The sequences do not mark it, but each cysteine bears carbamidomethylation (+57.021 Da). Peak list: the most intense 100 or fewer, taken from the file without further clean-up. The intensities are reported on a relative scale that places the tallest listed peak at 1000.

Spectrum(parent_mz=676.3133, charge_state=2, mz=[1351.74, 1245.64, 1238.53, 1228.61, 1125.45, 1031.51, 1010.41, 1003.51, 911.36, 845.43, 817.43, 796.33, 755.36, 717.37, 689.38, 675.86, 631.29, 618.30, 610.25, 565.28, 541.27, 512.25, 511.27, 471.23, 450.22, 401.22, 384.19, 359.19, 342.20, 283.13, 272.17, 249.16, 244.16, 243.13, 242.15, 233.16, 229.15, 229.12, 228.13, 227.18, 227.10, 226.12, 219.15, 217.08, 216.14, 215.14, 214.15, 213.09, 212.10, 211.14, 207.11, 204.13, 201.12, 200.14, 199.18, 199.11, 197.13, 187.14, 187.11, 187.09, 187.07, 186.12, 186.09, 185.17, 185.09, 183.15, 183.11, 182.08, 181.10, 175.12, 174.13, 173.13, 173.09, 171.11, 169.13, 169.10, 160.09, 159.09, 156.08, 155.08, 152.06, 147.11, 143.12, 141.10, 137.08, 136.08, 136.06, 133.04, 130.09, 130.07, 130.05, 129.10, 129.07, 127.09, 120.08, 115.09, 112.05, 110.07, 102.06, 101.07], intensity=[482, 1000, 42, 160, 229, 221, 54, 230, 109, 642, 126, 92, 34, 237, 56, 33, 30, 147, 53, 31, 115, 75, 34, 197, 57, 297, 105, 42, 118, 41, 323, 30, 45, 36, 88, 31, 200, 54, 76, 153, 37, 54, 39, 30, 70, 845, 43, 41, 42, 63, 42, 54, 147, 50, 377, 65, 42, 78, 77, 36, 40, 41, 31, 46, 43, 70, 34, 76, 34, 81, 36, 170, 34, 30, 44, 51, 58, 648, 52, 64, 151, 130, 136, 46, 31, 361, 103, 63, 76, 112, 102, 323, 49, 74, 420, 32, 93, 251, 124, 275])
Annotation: {"147.11": "y1", "450.22": "y4", "610.25": "y5", "796.33": "y6", "911.36": "y7", "1010.41": "y8", "1125.45": "y9", "1238.53": "y10", "227.18": "b2", "342.20": "b3", "129.10": "y1-H2O", "130.09": "y1-NH3", "199.18": "a2", "133.04": "imm C(cam)", "159.09": "imm W", "160.09": "imm W M+1"}
Interpretation: ILDVDWCTSDK - firm
Modified residues: only the fixed ones | Elemental formula: C58H90N14O21S | Mass error: -0.4 ppm | Share of listed intensity explained: 20% | Backbone bonds with an ion: 8 of 10 | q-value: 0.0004 | Protein match: WD repeat-containing protein 11 (Wdr11, Q8K1X1) | Organism: Mus musculus | Observed mass: 1350.612 Da | Order taken from the database: T8-D10

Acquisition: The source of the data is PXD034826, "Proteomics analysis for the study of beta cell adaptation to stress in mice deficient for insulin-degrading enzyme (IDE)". Organism(s): Mus musculus. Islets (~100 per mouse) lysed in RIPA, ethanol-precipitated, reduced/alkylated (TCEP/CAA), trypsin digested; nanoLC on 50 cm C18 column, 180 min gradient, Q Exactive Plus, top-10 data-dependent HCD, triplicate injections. Conditions of this sample: strain: NOD; material: pancreatic islets. Digestion enzyme: trypsin. Fragment m/z values are singly charged equivalents where a charge could be assigned, and as recorded otherwise.